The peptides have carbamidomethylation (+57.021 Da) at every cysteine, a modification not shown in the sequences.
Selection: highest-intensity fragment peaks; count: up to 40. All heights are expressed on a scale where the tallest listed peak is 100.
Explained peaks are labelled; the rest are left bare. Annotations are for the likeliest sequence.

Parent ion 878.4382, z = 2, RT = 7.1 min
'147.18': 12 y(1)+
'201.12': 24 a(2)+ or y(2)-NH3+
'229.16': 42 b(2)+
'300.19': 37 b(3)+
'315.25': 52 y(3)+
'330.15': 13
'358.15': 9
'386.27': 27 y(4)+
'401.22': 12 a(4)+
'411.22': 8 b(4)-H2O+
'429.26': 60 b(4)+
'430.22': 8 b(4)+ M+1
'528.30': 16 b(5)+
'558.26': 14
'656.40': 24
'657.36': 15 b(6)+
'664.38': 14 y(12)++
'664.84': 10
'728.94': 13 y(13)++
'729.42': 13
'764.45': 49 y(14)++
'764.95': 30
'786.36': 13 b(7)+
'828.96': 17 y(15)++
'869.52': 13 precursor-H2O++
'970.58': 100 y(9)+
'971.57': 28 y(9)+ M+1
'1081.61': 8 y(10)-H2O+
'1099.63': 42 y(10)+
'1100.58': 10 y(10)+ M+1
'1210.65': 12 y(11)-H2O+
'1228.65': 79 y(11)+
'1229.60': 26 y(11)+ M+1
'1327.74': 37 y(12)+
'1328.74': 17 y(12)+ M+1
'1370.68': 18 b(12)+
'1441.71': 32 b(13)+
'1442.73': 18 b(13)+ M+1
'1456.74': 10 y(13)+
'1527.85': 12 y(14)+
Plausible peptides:
#1 VEAEVEEPTKEEAPAK 99%
PTMs: none
Calculated monoisotopic mass: 1754.8574 Da
Mass error: +2.5 ppm
Intensity explained: 89%
Bond coverage: 10 of 15
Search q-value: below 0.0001
Taxon: Nitrosopumilus maritimus

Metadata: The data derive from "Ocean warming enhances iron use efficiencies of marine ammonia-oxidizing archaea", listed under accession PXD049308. Sample: Nitrosopumilus maritimus SCM1. Sample conditions: strain: SCM1; material: whole cells; medium: trace metal clean medium with 1 mM ammonia. Enzymatic digestion was performed using trypsin. The measurements were made on Orbitrap Fusion. Low-resolution MS/MS; allow 0.5 m/z on fragment masses.